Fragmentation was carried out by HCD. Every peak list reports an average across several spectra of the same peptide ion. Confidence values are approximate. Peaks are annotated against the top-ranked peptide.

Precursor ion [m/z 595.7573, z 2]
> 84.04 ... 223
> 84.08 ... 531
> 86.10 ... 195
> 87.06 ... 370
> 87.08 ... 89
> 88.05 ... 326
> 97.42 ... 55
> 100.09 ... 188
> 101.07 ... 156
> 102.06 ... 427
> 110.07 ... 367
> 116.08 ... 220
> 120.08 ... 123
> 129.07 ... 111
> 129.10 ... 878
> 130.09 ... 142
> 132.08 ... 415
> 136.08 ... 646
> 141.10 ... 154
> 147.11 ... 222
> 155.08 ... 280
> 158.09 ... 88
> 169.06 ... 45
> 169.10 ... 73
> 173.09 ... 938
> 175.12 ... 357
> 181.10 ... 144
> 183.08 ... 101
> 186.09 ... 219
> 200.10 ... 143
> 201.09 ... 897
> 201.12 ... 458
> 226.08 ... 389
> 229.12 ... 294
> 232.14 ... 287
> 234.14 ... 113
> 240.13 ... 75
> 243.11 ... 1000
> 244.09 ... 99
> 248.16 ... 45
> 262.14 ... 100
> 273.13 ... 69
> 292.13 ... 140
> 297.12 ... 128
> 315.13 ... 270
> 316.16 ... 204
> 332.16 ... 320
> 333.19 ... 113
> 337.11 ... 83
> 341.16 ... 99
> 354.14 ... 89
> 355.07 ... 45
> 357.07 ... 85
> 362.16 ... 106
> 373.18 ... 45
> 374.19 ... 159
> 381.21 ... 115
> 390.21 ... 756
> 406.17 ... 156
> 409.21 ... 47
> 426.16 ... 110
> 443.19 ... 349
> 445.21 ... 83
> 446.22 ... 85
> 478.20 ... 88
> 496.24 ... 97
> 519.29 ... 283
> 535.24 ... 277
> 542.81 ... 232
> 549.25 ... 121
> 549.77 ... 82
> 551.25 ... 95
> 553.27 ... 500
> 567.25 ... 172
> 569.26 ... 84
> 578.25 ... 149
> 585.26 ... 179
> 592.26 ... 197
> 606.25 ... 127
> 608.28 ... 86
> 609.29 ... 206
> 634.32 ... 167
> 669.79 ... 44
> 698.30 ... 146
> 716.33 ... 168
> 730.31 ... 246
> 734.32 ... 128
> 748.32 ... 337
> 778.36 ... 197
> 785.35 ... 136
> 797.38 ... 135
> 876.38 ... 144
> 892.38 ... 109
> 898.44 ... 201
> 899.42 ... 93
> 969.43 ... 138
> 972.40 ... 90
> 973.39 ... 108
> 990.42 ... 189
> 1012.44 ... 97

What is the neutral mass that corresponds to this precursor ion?
Multiplying (m/z − 1.00728) by 2 gives a neutral mass of 1189.500 Da.

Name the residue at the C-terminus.
It is arginine (R).

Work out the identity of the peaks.
ion	m/z
a2	173.09
b2	201.09
y4	390.21
Imm-Y	136.08
y5	553.27
Imm-E	102.06
Imm-N	87.06
y1	175.12
b4	443.19
y6	748.32
y2	232.14
b3	315.13
y6-H2O	730.31
Imm-E-H2O	84.04
y3-NH3	316.16
y8	990.42
Imm-Q	101.07
y7	876.38
b3-H2O	297.12
y3	333.19
b4-NH3	426.16
y8-NH3	973.39
b2-H2O	183.08
y1-NH3	158.09

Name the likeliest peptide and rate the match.
AENQY(+31.99)YGTGR - 99%